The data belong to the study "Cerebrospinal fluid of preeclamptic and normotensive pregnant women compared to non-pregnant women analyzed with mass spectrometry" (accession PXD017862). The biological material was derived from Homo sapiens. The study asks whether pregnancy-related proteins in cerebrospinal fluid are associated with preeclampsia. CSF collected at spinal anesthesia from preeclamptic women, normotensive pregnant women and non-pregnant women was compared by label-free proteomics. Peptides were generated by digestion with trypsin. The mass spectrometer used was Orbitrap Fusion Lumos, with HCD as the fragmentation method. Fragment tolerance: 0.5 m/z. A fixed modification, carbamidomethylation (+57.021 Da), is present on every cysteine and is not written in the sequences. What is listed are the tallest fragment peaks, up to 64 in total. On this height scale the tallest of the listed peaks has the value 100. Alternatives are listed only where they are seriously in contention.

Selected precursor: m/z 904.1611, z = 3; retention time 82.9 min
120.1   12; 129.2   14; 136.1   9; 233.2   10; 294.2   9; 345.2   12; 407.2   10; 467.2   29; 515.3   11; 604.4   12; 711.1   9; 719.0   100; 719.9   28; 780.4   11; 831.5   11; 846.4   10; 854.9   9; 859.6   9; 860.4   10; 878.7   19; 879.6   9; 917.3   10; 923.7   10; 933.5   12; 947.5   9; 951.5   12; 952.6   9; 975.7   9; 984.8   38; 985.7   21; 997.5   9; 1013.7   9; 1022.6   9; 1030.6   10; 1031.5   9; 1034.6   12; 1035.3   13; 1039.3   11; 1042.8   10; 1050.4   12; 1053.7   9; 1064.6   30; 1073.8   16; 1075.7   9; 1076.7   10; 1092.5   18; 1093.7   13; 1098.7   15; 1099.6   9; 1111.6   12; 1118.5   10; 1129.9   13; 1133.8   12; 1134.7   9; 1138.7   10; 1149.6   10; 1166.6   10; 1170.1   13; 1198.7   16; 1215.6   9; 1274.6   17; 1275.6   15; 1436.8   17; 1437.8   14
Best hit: PQQLPDGQSLPIPPVILAELGSDPTK
Chance of being right: 90%
Other possibilities: -
PTMs: none
Calculated monoisotopic mass: 2709.4589 Da
Bonds covered: 10 of 25
From protein: Beta-Ala-His dipeptidase (CNDP1, Q96KN2)
Taxon: Homo sapiens
Measured neutral mass: 2709.461 Da
Termini: one end was not made by the enzyme
Order not fixed by the main ion series: P1-L4, P5-S9, P11-I12, P13-I16, G21-D23, P24-K26
Assigned peaks:
mz,ion
345.2,y3
467.2,b4
604.4,y6
719.0,y14^2
846.4,y8
917.3,y9
933.5,b9-H2O or b18^2
951.5,b9
952.6,b9 13C
997.5,b19^2
1030.6,y10
1064.6,b10
1436.8,y14
1437.8,y14 13C